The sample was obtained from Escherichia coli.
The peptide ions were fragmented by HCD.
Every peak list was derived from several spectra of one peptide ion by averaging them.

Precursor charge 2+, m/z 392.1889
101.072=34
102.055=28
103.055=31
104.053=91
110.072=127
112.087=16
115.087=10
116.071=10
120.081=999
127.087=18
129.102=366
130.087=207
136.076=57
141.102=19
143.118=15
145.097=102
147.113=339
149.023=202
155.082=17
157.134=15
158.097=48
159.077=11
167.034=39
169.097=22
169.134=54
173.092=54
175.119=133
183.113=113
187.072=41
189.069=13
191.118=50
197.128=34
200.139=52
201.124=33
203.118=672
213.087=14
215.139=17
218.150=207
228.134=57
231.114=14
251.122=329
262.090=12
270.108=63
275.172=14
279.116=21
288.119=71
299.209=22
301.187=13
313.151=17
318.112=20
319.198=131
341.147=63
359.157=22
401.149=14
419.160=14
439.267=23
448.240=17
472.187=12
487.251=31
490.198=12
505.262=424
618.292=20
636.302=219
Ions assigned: 147.113 -> y_1 +K; 218.150 -> y_2 +A; 319.198 -> y_3 +T; 448.240 -> y_4 +E; 505.262 -> y_5 +G; 636.302 -> y_6 +M; 279.116 -> b_2 +FM; 129.102 -> y_1-18; 130.087 -> y_1-17; 200.139 -> y_2-18; 201.124 -> y_2-17; 301.187 -> y_3-18; 487.251 -> y_5-18; 618.292 -> y_6-18; 251.122 -> a_2; 145.097 -> TA-28 internal; 155.082 -> TA-18 internal; 159.077 -> GE-28 internal; 173.092 -> TA internal; 187.072 -> GE internal; 189.069 -> MG internal; 270.108 -> GET-18 internal; 288.119 -> GET internal; 318.112 -> MGE internal; 359.157 -> GETA internal; 419.160 -> MGET internal; 102.055 -> immonium E; 104.053 -> immonium M; 120.081 -> immonium F
Best hit: FMGETAK [very high]
Modified residues: none
Theoretical neutral mass: 782.3633 Da
Explained intensity: 66%
Protein's organism: Escherichia coli